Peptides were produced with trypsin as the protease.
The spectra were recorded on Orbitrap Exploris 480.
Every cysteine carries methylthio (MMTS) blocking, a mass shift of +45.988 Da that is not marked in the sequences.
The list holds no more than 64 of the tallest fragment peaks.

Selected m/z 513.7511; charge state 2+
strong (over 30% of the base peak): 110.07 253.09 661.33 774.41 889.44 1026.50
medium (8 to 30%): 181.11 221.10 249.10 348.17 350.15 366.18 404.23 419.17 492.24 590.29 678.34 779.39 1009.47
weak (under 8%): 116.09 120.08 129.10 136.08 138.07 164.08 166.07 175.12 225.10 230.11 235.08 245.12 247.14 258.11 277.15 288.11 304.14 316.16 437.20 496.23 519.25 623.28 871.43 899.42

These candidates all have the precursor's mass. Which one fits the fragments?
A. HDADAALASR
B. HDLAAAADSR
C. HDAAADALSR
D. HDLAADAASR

D: HDLAADAASR.

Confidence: very high
Peak labels: 175.12 -> y1, 404.23 -> y4, 519.25 -> y5, 590.29 -> y6, 661.33 -> y7, 774.41 -> y8, 889.44 -> y9, 253.09 -> b2, 366.18 -> b3, 623.28 -> b6, 245.12 -> y2-NH3, 316.16 -> y3-NH3, 871.43 -> y9-H2O, 235.08 -> b2-H2O, 348.17 -> b3-H2O, 225.10 -> a2, 1026.50 -> precursor, 230.11 -> AAS internal, 258.11 -> AAD internal, 110.07 -> H immonium